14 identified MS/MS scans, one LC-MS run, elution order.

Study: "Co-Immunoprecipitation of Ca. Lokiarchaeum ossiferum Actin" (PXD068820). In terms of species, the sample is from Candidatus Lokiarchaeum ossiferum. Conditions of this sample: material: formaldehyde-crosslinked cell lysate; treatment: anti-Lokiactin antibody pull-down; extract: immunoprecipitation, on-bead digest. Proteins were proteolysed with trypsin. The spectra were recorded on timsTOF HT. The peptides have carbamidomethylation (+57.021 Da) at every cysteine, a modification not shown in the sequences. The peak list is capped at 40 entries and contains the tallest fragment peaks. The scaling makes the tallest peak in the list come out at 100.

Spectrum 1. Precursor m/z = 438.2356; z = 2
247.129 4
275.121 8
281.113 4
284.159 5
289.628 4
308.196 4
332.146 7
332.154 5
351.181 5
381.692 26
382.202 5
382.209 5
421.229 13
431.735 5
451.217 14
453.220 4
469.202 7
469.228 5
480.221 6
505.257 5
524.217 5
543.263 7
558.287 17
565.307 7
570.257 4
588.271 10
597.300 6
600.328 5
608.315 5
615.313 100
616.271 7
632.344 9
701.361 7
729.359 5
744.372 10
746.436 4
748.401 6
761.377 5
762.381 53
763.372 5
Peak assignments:
* 421.229 = y3 +HHK
* 558.287 = y4 +H
* 615.313 = y5 +G
* 762.381 = y6 +F
* 381.692 = y6^2
* 729.359 = b6
* 701.361 = a6
* 332.146 = int(GHH)
* 469.202 = int(GHHH)
Best match: IFGHHHK (prob. 0.99)
Modifications: none; Chemical formula: C41H58N14O8; Calculated mass: 874.4562 Da

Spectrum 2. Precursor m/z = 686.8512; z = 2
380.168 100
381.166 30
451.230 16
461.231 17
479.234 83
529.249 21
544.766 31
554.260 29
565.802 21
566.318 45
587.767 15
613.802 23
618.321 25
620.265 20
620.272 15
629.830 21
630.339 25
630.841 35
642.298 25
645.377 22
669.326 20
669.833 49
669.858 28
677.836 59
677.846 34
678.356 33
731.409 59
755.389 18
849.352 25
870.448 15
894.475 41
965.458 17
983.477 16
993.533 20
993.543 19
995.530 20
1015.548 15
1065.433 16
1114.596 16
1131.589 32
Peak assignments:
* 618.321 = y5
* 731.409 = y6 +L
* 894.475 = y7 +Y
* 993.533 = y8 +V
* 565.802 = y9^2 +H
* 629.830 = y10^2 +Q
* 380.168 = b3 +NQH
* 479.234 = b4 +V
* 642.298 = b5 +Y
* 755.389 = b6 +L
* 983.477 = b8 +NN
* 613.802 = b10^2 +DK
* 461.231 = b4-18
* 965.458 = b8-18
* 677.846 = precursor-18^2
Best match: NQHVYLNNDKK (prob. 0.99)
Modifications: none; Chemical formula: C59H93N19O19; Calculated mass: 1371.6895 Da

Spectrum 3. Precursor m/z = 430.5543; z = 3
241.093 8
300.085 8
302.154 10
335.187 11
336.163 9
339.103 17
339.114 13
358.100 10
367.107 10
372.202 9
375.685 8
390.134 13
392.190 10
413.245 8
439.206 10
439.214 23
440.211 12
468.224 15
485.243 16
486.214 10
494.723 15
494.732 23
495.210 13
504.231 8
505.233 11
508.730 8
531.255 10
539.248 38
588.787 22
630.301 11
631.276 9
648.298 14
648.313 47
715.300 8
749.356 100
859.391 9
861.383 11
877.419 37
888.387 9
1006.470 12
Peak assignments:
* 485.243 = y4
* 648.313 = y5 +Y
* 749.356 = y6 +T
* 877.419 = y7 +Q
* 439.214 = y7^2
* 539.248 = y9^2 +AE
* 588.787 = y10^2 +V
* 413.245 = b4
* 1006.470 = b9
* 468.224 = y4-17
* 630.301 = y5-18
* 631.276 = y5-17
* 859.391 = y7-18
* 494.732 = y8-18^2
* 495.210 = y8-17^2
Best match: IVAEQTYNSHK (prob. 0.99)
Modifications: none; Chemical formula: C56H88N16O19; Calculated mass: 1288.6412 Da

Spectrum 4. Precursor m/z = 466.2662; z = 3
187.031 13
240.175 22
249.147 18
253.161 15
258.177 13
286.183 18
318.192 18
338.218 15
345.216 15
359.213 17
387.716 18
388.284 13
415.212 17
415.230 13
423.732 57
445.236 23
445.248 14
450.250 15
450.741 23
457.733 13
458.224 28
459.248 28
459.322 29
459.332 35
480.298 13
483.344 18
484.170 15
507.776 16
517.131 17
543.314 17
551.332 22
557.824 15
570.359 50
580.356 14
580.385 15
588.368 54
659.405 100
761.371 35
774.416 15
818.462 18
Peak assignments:
* 480.298 = y4
* 551.332 = y5 +A
* 580.356 = b5
* 359.213 = b6^2 +H
* 423.732 = b7^2 +E
* 459.248 = b8^2 +A
* 507.776 = b9^2 +P
* 457.733 = y8-17^2
* 253.161 = b2-17
* 415.212 = b7-17^2
* 450.250 = b8-18^2
* 450.741 = b8-17^2
Best match: RLVPNHEAPVHK (prob. 0.90)
Modifications: none; Chemical formula: C62H101N21O16; Calculated mass: 1395.7735 Da

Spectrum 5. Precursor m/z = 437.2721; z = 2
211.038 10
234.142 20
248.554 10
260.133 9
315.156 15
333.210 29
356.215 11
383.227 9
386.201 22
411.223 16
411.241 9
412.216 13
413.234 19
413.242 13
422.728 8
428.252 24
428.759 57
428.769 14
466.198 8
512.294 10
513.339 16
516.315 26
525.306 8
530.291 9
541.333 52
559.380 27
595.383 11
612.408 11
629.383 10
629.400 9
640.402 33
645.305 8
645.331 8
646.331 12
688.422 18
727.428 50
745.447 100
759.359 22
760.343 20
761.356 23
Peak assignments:
* 234.142 = y2 +SK
* 333.210 = y3 +V
* 559.380 = y5 +II
* 688.422 = y6 +E
* 745.447 = y7 +G
* 428.252 = b4
* 541.333 = b5 +I
* 640.402 = b6 +V
* 727.428 = b7 +S
* 411.223 = b4-17
* 513.339 = a5
* 612.408 = a6
* 428.759 = precursor-17^2
* 356.215 = int(EII)
Best match: KGEIIVSK (prob. 0.99)
Modifications: none; Chemical formula: C39H72N10O12; Calculated mass: 872.5331 Da

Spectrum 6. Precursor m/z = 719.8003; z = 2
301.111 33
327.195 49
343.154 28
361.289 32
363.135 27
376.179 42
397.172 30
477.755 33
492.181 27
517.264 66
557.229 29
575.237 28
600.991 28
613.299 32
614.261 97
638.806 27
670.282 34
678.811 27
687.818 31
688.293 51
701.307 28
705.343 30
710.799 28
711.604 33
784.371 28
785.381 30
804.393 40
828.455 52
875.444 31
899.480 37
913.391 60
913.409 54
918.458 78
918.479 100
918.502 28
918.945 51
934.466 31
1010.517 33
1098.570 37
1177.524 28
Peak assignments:
* 614.261 = y5
* 784.371 = y7 +GI
* 913.409 = y8 +E
* 1177.524 = y10 +TY
* 363.135 = b3 +M[+15.9949]NT
* 710.799 = precursor-18^2
Best match: M[+15.9949]NTYEGIYGSCK (prob. 0.90)
Modifications: oxidation on M1; Chemical formula: C60H91N15O22S2; Calculated mass: 1437.5905 Da

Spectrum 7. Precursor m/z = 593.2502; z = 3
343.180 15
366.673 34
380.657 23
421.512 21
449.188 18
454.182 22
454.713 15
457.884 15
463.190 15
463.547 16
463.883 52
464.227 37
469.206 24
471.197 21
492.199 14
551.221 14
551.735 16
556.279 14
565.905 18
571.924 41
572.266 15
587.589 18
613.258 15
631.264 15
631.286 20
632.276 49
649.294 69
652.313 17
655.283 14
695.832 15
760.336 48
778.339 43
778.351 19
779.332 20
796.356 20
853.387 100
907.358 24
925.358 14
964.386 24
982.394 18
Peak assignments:
* 649.294 = y5
* 796.356 = y6 +F
* 853.387 = y7 +G
* 760.336 = y12^2
* 631.264 = b5
* 778.339 = b6 +F
* 925.358 = b7 +M[+15.9949]
* 463.190 = b7^2
* 982.394 = b8 +G
* 631.286 = y5-18
* 632.276 = y5-17
* 778.351 = y6-18
* 779.332 = y6-17
* 492.199 = y8-17^2
* 613.258 = b5-18
* 907.358 = b7-18
* 454.182 = b7-18^2
* 964.386 = b8-18
* 571.924 = precursor-64^3
* 587.589 = precursor-17^3
Best match: EERDTFM[+15.9949]GFQDVCK (prob. 0.90)
Modifications: oxidation on M7; Chemical formula: C74H112N20O27S2; Calculated mass: 1776.7447 Da

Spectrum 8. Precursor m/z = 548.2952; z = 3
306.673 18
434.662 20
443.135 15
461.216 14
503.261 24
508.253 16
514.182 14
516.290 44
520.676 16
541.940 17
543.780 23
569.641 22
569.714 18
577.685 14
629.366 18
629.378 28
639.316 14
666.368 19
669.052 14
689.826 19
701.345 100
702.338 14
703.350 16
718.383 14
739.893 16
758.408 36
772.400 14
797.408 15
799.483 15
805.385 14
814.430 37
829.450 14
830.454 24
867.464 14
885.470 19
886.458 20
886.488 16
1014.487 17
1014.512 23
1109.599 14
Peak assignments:
* 516.290 = y4
* 629.378 = y5 +I
* 758.408 = y6 +E
* 829.450 = y7 +A
* 701.345 = b6
* 814.430 = b7 +I
* 885.470 = b8 +A
* 1014.512 = b9 +E
* 306.673 = y5-17^2
* 797.408 = b7-17
* 867.464 = b8-18
* 1109.599 = b10-18
Best match: KLSNEEIAEINLNR (prob. 0.90)
Modifications: none; Chemical formula: C69H119N21O25; Calculated mass: 1641.8686 Da

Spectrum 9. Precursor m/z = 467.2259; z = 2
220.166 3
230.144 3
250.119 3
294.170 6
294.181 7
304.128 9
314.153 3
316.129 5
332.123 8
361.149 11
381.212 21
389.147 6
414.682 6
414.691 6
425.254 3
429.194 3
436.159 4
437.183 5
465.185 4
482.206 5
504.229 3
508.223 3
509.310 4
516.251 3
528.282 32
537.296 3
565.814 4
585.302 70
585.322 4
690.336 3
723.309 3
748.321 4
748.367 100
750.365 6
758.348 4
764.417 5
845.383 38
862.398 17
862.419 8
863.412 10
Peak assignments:
* 294.181 = y2 +FK
* 381.212 = y3 +S
* 528.282 = y4 +F
* 585.302 = y5 +G
* 748.367 = y6 +Y
* 845.383 = y7-17
* 332.123 = b3-17
* 389.147 = b4-17
* 482.206 = int(NYGF)
Best match: ANYGFSFK (prob. 0.99)
Modifications: none; Chemical formula: C45H60N10O12; Calculated mass: 932.4392 Da

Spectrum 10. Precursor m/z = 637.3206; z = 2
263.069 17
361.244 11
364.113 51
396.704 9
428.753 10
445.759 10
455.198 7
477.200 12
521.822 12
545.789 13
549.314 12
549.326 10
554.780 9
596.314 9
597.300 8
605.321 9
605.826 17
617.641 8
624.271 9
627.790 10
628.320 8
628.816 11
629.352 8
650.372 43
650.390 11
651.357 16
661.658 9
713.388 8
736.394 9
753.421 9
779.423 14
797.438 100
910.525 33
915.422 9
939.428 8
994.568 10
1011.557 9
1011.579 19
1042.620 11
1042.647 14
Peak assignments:
* 361.244 = y3 +LTK
* 549.326 = y5 +ST
* 650.372 = y6 +T
* 797.438 = y7 +F
* 910.525 = y8 +L
* 1011.579 = y9 +T
* 263.069 = b2 +M[+15.9949]D
* 364.113 = b3 +T
* 477.200 = b4 +L
* 624.271 = b5 +F
* 779.423 = y7-18
* 605.321 = precursor-64^2
* 628.320 = precursor-18^2
* 628.816 = precursor-17^2
Best match: M[+15.9949]DTLFTSTLTK (prob. 0.99)
Modifications: oxidation on M1; Chemical formula: C55H92N12O20S; Calculated mass: 1272.6272 Da

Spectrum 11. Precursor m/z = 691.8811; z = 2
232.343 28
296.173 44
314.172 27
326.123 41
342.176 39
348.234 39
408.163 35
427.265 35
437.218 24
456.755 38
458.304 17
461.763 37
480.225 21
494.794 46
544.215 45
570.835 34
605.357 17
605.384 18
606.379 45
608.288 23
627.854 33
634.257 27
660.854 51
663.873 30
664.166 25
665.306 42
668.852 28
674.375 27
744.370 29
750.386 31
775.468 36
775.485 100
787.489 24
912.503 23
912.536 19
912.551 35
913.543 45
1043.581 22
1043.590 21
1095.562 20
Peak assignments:
* 458.304 = y4
* 605.384 = y5 +F
* 775.485 = y7 +GI
* 912.536 = y8 +H
* 570.835 = y10^2 +VE
* 627.854 = y11^2 +N
* 342.176 = b4
* 608.288 = b6 +EH
* 665.306 = b7 +G
* 1095.562 = b11
* 437.218 = int(EHGI)
* 480.225 = int(NVEH)
Best match: GANVEHGIFGIIR (prob. 0.99)
Modifications: none; Chemical formula: C62H99N19O17; Calculated mass: 1381.7466 Da

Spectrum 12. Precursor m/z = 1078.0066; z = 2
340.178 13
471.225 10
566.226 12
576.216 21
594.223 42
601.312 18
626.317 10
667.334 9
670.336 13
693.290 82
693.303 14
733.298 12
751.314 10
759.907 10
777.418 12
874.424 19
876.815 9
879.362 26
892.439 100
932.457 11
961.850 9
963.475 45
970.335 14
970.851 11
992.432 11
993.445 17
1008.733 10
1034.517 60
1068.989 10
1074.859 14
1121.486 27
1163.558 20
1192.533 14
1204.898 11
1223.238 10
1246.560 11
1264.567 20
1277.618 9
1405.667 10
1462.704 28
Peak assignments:
* 892.439 = y8
* 963.475 = y9 +A
* 1034.517 = y10 +A
* 1163.558 = y11 +E
* 1405.667 = y13 +EL
* 1462.704 = y14 +G
* 594.223 = b5
* 693.290 = b6 +V
* 879.362 = b8 +GE
* 992.432 = b9 +L
* 1121.486 = b10 +E
* 1192.533 = b11 +A
* 874.424 = y8-18
* 576.216 = b5-18
* 566.226 = a5
* 1068.989 = precursor-18^2
Best match: EMDFAVGELEAAPEDAVAYK (prob. 0.90)
Modifications: none; Chemical formula: C95H143N21O34S; Calculated mass: 2153.9827 Da

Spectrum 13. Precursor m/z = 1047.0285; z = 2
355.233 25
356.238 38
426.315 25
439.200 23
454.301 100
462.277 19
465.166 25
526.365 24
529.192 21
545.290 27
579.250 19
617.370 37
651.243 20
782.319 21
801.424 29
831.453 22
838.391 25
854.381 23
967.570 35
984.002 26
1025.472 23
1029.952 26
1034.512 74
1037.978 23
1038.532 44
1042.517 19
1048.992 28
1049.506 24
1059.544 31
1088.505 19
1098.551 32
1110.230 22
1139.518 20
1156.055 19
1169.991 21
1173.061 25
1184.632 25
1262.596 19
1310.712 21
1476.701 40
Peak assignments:
* 838.391 = y7
* 1034.512 = y9 +PV
* 1262.596 = y11 +NN
* 1476.701 = y13 +DV
* 355.233 = b4
* 454.301 = b5 +V
* 831.453 = b8 +YDV
* 1059.544 = b10 +NN
* 1042.517 = b10-17
Best match: GALLVYDVNNPVSFDNLDK (prob. 0.90)
Modifications: none; Chemical formula: C94H145N23O31; Calculated mass: 2092.0477 Da

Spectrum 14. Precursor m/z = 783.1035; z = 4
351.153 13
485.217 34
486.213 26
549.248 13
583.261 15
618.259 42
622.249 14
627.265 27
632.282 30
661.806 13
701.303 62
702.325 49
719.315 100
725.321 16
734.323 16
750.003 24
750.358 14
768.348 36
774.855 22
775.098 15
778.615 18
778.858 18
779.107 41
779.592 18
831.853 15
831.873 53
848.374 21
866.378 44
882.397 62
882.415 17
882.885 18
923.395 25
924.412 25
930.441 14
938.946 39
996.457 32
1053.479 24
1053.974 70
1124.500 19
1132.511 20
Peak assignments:
* 702.325 = y12^2
* 831.873 = y14^2 +QM
* 882.397 = y15^2 +T
* 938.946 = y16^2 +L
* 996.457 = y17^2 +D
* 1053.479 = y18^2 +N
* 1132.511 = y20^2 +GT
* 485.217 = b4
* 632.282 = b5 +F
* 719.315 = b6 +S
* 866.378 = b7 +F
* 923.395 = b8 +G
* 627.265 = b11^2 +TND
* 734.323 = b13^2 +LT
* 930.441 = y16-17^2
* 701.303 = b6-18
* 351.153 = b6-18^2
* 848.374 = b7-18
* 618.259 = b11-18^2
* 725.321 = b13-18^2
* 778.858 = precursor-17^4
* 779.107 = precursor-17^4+i
Best match: HAEFFSFGTNDLTQMTYGFSRDDVESK (prob. 0.90)
Modifications: none; Chemical formula: C138H197N35O47S; Calculated mass: 3128.3822 Da